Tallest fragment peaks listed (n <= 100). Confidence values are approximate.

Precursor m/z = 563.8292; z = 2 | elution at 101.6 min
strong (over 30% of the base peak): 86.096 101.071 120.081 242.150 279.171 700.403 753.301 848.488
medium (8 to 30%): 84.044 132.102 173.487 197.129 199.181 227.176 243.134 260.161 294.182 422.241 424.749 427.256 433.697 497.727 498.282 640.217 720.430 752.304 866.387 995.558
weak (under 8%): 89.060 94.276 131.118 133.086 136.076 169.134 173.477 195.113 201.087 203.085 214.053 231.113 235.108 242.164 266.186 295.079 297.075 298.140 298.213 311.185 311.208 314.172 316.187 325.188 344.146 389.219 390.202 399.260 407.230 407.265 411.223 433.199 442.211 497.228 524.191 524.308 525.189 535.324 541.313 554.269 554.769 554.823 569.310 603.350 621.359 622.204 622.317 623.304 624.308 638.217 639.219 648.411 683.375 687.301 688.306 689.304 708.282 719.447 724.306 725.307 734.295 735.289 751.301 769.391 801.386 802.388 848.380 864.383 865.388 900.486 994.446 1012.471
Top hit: ILAEPPVQFL
Est. probability: 0.99
PTMs: none | Molecular formula: C55H87N11O14 | Calculated mass: 1125.6434 Da | Precursor error: +0.4 ppm | Matched intensity: 58% | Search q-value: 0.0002 | Species: Homo sapiens
Ions assigned:
| m/z | ion |
|---|---|
| 84.044 | immonium E-H2O |
| 86.096 | immonium L/I |
| 101.071 | immonium Q |
| 120.081 | immonium F |
| 132.102 | y1 |
| 169.134 | PV-CO internal |
| 195.113 | PP internal |
| 197.129 | PV internal |
| 199.181 | a2 |
| 201.087 | AE internal |
| 227.176 | b2 |
| 279.171 | y2 |
| 294.182 | PPV internal |
| 298.140 | AEP internal |
| 298.213 | b3 |
| 314.172 | LAE internal |
| 325.188 | PVQ internal |
| 389.219 | y3-H2O |
| 390.202 | y3-NH3 |
| 399.260 | a4 |
| 407.230 | y3 |
| 411.223 | LAEP internal |
| 422.241 | PPVQ internal |
| 427.256 | b4 |
| 524.308 | b5 |
| 554.823 | p-H2O++ |
| 569.310 | PPVQF internal |
| 603.350 | y5 |
| 621.359 | b6 |
| 683.375 | y6-NH3 |
| 700.403 | y6 |
| 720.430 | b7 |
| 848.488 | b8 |
| 900.486 | y8 |
| 995.558 | b9 |

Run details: The sample analysed here came from Homo sapiens. Sample details: run type: fraction series; strain: SK-N-MC expressing HLA-A*02:01; material: cells; health: Ewing sarcoma; treatment: interferon gamma; dose: 100 IU/mL; time: 24 h; extract: HLA class I peptides (bb7.2 immunoprecipitation); fraction: 2. Note that the peptides were measured with no protease digestion. Run on Orbitrap Fusion, fragmented with HCD.